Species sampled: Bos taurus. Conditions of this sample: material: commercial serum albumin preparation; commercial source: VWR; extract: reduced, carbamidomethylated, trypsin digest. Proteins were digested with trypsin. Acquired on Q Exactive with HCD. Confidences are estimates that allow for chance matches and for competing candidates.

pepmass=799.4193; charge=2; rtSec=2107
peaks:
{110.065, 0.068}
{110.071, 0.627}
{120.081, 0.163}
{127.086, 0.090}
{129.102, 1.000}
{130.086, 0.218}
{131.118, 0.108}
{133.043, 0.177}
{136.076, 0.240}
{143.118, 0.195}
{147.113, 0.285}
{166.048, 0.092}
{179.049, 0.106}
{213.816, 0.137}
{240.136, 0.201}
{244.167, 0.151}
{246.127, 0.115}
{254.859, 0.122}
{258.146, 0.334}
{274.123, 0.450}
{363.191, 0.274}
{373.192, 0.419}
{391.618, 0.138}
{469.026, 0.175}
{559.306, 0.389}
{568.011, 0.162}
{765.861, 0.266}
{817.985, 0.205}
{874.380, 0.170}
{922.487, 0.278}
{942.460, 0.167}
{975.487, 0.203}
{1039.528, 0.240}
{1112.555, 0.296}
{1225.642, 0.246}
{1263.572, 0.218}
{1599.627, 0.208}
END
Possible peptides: {"LC[Carbamidomethyl]VLHEK[Carboxymethyl]TPVSEK": 0.70}
Observed mass: 1596.824 Da
Annotated peaks: 110.071 is immonium H | 129.102 is y1-H2O | 130.086 is y1-NH3 | 133.043 is immonium C(cam) | 147.113 is y1 | 246.127 is a2 | 258.146 is y2-H2O | 274.123 is b2 | 363.191 is y3 | 373.192 is b3 | 559.306 is y5 | 975.487 is y8 | 1039.528 is b8 | 1112.555 is y9 | 1225.642 is y10